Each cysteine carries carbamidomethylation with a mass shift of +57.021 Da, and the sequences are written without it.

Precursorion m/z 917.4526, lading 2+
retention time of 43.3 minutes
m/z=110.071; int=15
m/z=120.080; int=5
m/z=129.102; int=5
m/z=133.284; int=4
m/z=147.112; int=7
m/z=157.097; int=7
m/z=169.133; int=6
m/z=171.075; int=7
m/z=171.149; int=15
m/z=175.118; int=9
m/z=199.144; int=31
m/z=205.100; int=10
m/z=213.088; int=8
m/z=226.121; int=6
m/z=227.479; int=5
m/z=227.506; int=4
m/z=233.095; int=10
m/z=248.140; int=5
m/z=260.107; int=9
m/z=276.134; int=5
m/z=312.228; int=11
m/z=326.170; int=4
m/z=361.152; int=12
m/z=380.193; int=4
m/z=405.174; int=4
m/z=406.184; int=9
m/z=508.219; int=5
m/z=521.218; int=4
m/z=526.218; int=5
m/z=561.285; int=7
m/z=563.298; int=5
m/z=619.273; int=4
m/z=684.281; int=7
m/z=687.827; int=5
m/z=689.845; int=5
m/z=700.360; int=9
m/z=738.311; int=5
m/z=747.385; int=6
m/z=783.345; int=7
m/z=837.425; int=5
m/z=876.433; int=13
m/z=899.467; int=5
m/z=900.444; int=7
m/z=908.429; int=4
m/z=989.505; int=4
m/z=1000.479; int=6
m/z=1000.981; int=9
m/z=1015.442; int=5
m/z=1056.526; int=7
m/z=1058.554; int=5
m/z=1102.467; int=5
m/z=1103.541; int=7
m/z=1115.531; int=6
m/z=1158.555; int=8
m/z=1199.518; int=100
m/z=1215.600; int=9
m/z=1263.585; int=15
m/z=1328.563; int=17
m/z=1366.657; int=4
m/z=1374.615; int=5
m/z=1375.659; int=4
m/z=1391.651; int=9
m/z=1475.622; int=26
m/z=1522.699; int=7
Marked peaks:
y1 +K 147.112
y5 561.285
y7 +SV 747.385
y8 +E 876.433
y9 +I 989.505
y10 +N 1103.541
y11 +C 1263.585
y12 +Q 1391.651
y13 +M 1522.699
b2 +VV 199.144
b3 +L 312.228
y1-H2O 129.102
y12-NH3 1374.615
a2 171.149
Sequence: VVLMQCNIESVEEGVK
Probability correct: 99%
Next best: none in contention
Formula: C77H132N20O27S2
Theoretical neutral mass: 1832.9012 Da
Error: -5.8 ppm
Share of listed intensity explained: 24%
Cleavages seen: 10 of 15
Taxon: Bos taurus
Observed mass: 1832.891 Da

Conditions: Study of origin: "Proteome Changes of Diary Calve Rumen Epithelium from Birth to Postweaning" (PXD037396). The sample was sourced from Bos taurus. Recorded for this sample: strain: Holstein; material: rumen epithelium. Protein digestion was performed with trypsin. Measured on Q Exactive HF (HCD).